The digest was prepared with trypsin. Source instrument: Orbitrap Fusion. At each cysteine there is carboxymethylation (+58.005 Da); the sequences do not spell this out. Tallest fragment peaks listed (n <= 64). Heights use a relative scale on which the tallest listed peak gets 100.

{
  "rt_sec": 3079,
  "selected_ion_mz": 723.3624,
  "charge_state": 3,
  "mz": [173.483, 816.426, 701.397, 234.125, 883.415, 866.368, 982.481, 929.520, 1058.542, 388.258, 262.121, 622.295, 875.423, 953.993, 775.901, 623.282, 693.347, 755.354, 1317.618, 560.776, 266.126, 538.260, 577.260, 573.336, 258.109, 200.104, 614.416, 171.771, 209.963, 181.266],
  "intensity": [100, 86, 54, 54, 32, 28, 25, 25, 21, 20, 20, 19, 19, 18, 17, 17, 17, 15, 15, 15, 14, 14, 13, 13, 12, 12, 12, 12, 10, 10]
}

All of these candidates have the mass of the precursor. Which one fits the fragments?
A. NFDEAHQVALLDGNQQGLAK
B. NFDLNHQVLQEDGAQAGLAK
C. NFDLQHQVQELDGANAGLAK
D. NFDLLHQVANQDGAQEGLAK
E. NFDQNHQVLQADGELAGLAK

Candidate C.

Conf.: confident
Annotation:
| m/z | ion |
|---|---|
| 234.13 | a2 |
| 258.11 | internal QE |
| 262.12 | b2 |
| 266.13 | internal QH |
| 388.26 | y4 |
| 573.34 | y6 |
| 701.40 | y8 |
| 755.35 | b6 |
| 775.90 | y15(2+) |
| 816.43 | y9 |
| 883.42 | b7 |
| 929.52 | y10 |
| 953.99 | y18(2+) |
| 982.48 | b8 |
| 1058.54 | y11 |